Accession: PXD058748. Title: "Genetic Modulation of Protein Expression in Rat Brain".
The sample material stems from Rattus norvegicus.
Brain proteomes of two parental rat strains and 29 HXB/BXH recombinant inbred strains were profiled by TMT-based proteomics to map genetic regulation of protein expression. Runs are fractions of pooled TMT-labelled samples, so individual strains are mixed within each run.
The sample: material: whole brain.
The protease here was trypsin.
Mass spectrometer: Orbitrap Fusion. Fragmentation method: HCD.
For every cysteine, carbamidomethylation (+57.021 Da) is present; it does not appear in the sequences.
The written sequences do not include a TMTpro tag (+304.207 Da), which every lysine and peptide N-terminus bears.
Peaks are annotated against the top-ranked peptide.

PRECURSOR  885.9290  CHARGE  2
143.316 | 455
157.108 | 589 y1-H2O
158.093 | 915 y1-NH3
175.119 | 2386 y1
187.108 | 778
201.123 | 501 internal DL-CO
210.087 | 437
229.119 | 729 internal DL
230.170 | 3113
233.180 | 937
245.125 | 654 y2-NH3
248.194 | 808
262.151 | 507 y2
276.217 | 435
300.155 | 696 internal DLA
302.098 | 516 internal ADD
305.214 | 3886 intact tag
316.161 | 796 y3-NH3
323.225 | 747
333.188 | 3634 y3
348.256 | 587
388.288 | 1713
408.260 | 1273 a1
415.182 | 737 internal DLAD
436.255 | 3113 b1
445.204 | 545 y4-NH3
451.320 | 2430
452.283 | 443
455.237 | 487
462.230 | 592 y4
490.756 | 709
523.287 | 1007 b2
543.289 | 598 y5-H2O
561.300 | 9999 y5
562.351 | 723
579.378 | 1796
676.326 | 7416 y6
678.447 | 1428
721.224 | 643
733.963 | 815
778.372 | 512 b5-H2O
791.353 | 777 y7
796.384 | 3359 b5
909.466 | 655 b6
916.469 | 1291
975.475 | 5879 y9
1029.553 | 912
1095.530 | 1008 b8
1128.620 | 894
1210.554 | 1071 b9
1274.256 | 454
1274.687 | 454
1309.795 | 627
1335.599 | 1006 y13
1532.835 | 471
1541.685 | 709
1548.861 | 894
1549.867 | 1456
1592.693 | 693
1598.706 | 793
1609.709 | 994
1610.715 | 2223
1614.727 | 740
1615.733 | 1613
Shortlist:
1. MSGTDLADDVEASR, 99%
Monoisotopic mass: 1769.8426 Da; Backbone bonds with an ion: 11 of 13; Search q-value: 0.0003; From protein: Regulator of G-protein signaling 3 (Rgs3, P49797); Organism: Rattus norvegicus; Neutral mass: 1769.843 Da